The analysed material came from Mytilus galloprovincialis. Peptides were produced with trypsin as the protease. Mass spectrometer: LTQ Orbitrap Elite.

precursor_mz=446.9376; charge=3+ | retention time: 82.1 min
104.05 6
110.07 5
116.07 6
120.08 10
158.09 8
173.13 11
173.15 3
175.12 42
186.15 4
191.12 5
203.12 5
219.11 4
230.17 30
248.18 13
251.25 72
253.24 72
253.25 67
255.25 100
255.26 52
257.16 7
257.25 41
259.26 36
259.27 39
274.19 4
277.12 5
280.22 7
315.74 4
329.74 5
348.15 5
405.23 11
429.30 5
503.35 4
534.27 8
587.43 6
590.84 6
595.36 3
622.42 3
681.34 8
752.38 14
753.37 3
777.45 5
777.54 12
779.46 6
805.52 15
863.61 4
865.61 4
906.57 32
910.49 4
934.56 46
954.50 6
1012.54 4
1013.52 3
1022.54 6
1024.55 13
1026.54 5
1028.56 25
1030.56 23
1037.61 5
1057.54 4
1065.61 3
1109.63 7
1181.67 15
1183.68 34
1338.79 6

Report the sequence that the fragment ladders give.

The precursor sits at m/z 446.9376 with charge 3+, so the neutral mass is 1337.791 Da.

y ladder as read from the C-terminus, with water plus a proton (19.018) as the base:
y1 175.12: +156.10 = R
y2 274.19: +99.07 = V
y3 405.23: +131.04 = M
y4 534.27: +129.04 = E
y5 681.34: +147.07 = F
y6 752.38: +71.04 = A
What is left from the last y ion to MH+: 586.42 = K(+229.16) with the terminal +229.16

The b ions, taken from the N-terminus, build up from a proton (1.007):
b1 587.43: +586.42 = K(+229.16) with the terminal +229.16
b3 805.52: +218.09 = perhaps A + F, or A + M(+15.99), or M + S (order unknown)
b5 1065.61: +260.09 = perhaps E + M (order unknown)
Mass difference, last b ion to MH+ minus H2O: 255.18 = perhaps R + V (order unknown)

The matching peptide is (tmt)-K(tmt)AFEMVR; 1337.790 Da is its calculated mass.

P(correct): 99%
Explained peaks:
  175.12 y1+
  274.19 y2+
  405.23 y3+
  534.27 y4+
  681.34 y5+
  752.38 y6+
  587.43 b1+
  329.74 b2++
  805.52 b3+
  1065.61 b5+
  158.09 y1-NH3+
  257.16 y2-NH3+
  777.54 a3+
  1338.79 precursor+
  348.15 int AFE
  104.05 Imm-M
  120.08 Imm-F
  230.17 intact tag